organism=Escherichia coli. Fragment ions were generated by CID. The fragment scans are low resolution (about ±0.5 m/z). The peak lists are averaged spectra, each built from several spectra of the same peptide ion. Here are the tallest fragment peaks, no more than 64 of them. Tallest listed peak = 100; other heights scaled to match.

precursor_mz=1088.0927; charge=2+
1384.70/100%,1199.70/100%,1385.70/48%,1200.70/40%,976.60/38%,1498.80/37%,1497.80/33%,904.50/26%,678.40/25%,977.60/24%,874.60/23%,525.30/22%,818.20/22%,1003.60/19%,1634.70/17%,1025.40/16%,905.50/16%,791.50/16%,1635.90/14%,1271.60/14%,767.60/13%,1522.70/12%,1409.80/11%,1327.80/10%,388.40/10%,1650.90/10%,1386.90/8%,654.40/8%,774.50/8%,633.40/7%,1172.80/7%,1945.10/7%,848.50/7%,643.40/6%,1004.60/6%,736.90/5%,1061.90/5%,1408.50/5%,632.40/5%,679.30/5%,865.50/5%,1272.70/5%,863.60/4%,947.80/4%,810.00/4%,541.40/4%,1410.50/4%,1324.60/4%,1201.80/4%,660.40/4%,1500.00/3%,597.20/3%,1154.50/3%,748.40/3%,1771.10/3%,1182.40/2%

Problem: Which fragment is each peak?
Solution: 388.40 (y4), 525.30 (y5), 541.40 (b5), 654.40 (y6), 660.40 (b6-H2O), 678.40 (b6), 679.30 (b6+i), 767.60 (y7), 774.50 (b7-NH3), 791.50 (b7), 818.20 (y15²⁺), 848.50 (b8), 865.50 (y16-H2O²⁺), 874.60 (y16²⁺), 904.50 (y8), 905.50 (y8+i), 976.60 (b9), 977.60 (b9+i), 1003.60 (y9), 1004.60 (y9+i), 1172.80 (b11), 1199.70 (y11), 1200.70 (y11+i), 1271.60 (b12), 1272.70 (b12+i), 1327.80 (y12), 1384.70 (y13), 1385.70 (y13+i), 1497.80 (y14), 1498.80 (y14+i), 1650.90 (b15), 1771.10 (b16-NH3)

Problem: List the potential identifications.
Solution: NLAELHIGQPVVHLEHGVGR
Estimated confidence: 99%

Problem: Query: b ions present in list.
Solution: b5, b6, b7, b8, b9, b11, b12 and b15.